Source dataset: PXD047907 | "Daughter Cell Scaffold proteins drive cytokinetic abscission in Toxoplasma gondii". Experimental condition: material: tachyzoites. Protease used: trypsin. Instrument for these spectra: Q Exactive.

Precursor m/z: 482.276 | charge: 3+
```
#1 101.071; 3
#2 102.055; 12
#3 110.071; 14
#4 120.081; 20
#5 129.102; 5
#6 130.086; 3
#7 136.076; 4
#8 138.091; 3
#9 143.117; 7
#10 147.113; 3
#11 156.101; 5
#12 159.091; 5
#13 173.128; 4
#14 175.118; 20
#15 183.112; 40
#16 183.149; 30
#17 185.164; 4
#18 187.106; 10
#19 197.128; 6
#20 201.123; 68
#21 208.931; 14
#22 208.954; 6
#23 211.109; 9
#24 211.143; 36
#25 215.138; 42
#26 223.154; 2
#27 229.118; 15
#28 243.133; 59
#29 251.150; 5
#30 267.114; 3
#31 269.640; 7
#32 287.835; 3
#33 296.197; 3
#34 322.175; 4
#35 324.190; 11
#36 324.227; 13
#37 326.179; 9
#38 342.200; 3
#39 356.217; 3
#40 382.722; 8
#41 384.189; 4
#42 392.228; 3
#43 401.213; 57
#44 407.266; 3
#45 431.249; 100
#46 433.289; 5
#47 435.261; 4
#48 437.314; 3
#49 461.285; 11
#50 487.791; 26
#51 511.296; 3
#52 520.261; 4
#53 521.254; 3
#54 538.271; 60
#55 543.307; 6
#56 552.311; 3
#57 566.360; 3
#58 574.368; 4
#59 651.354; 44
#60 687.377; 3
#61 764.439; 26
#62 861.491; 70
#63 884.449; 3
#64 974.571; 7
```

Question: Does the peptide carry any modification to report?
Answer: No modifications to list.

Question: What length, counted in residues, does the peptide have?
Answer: The peptide is 12 residues long.

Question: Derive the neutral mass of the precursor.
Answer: Neutral mass = 3 × (m/z − 1.00728) = 1443.806 Da.

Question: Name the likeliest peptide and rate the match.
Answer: EVLELPLLHPER
Chance of being right: 0.99

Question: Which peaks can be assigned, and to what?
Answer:
- 102.055: a1
- 110.071: imm(H)
- 175.118: y1
- 183.149: int. LP-CO
- 201.123: a2
- 211.109: b2-H2O
- 211.143: int. LP
- 215.138: int. LE-CO
- 223.154: int. LH-CO
- 229.118: b2
- 243.133: int. LE
- 251.150: int. LH
- 269.640: y4^2
- 324.190: b3-H2O
- 324.227: int. LPL
- 326.179: y5^2
- 342.200: b3
- 356.217: int. LEL
- 382.722: y6^2
- 384.189: y3-NH3
- 401.213: y3
- 431.249: y7^2
- 437.314: int. LPLL
- 461.285: int. PLLH
- 487.791: y8^2
- 520.261: y4-H2O
- 538.271: y4
- 543.307: y9-H2O^2
- 552.311: y9^2
- 651.354: y5
- 687.377: int. PLLHPE
- 764.439: y6
- 861.491: y7
- 974.571: y8